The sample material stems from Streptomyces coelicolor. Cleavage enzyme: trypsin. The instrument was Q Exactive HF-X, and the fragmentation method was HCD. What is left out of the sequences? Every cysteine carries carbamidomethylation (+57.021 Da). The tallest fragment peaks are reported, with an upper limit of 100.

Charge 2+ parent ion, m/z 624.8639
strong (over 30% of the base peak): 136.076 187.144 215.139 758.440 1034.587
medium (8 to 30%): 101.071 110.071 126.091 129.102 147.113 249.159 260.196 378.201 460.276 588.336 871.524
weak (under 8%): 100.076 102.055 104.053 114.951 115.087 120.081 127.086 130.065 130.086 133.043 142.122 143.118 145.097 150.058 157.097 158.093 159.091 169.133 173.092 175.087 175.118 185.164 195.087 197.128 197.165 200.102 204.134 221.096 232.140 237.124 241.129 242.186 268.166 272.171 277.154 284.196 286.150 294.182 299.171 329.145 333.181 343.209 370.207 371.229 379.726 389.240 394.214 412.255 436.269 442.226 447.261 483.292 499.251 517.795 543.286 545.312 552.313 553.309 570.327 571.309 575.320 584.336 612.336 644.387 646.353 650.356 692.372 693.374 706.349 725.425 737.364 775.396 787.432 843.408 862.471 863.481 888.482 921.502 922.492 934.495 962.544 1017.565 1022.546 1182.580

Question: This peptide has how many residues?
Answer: 10 residues long.

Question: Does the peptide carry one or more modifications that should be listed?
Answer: Yes. To be listed: acetylation on K5.

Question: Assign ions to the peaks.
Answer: 187.14: a2+, 136.08: Y immonium, 215.14: b2+, 758.44: y6+, 1034.59: y8+, 126.09: K(ac)-NH3 immonium, 871.52: y7+, 249.16: int(LY-CO), 588.34: y5+, 147.11: y1+, 129.10: y1-H2O+, 460.28: y4+, 378.20: b3+, 260.20: y2+, 101.07: Q immonium, 299.17: int(K[+42.0106]Q), 447.26: int(YLK[+42.0106]), 143.12: K(ac) immonium, 277.15: int(LY), 130.09: y1-NH3+, 499.25: int(K[+42.0106]QAE), 571.31: y5-NH3+, 517.80: y8++, 284.20: int(LK[+42.0106]), 329.15: int(QAE), 371.23: y3-H2O+, 412.26: int(LK[+42.0106]Q), 389.24: y3+, 570.33: y5-H2O+, 436.27: y7++, 575.32: int(YLK[+42.0106]Q), 370.21: int(K[+42.0106]QA), 379.73: y6++, 442.23: int(QAEI), 483.29: int(LK[+42.0106]QA), 242.19: y2-H2O+, 197.13: b2-H2O+, 200.10: int(QA), 102.06: E immonium, 1017.57: y8-NH3+

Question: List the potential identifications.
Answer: TLYLK[+42.0106]QAEIK (confidence 99%)

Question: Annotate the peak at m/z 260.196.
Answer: mz=260.196; ion=y2+; description=the last 2 residues (IK), charge 1+